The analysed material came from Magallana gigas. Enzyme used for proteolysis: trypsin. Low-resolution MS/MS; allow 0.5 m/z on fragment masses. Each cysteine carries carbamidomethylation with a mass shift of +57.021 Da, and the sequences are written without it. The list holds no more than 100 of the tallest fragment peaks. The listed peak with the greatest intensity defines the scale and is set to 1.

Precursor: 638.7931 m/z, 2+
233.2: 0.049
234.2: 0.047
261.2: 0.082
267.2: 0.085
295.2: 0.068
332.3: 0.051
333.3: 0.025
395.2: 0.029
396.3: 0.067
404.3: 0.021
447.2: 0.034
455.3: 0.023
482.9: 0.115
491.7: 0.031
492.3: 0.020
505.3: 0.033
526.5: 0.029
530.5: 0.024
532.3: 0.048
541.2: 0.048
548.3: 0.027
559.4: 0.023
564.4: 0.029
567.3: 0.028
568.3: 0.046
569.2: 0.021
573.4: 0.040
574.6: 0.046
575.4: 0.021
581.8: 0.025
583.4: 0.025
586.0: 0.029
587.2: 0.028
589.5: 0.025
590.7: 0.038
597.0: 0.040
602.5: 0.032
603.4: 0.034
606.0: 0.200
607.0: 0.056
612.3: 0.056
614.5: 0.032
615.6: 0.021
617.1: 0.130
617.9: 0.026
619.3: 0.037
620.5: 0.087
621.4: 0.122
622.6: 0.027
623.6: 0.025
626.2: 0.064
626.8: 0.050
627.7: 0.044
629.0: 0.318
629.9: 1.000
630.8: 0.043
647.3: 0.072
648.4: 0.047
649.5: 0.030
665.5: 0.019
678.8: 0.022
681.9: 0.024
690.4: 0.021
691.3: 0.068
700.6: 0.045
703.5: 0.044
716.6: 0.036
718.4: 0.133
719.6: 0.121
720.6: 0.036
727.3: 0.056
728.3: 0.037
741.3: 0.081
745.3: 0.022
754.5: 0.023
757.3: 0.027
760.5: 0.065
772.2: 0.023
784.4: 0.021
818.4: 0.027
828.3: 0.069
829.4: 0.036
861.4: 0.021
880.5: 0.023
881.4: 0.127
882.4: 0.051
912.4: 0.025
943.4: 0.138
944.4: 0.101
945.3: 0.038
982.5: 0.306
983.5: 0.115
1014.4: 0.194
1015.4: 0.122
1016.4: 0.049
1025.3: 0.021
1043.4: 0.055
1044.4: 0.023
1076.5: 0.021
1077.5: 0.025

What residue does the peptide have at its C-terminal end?
K, that is, lysine.

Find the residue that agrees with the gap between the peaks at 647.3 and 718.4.
The observed gap, 71.1, agrees with the residue mass of alanine (A), 71.0.

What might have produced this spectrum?
- MYTYADQAVSK	0.90

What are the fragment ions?
629.9 [parent-H2O^2+], 982.5 [y9], 718.4 [y7], 881.4 [y8], 983.5 [y9 isotope], 482.9 [y9-H2O^2+], 647.3 [y6], 295.2 [b2], 727.3 [b6-H2O], 1043.4 [b9], 882.4 [y8 isotope], 541.2 [b4-H2O], 532.3 [y5], 1044.4 [b9 isotope], 745.3 [b6], 404.3 [y4]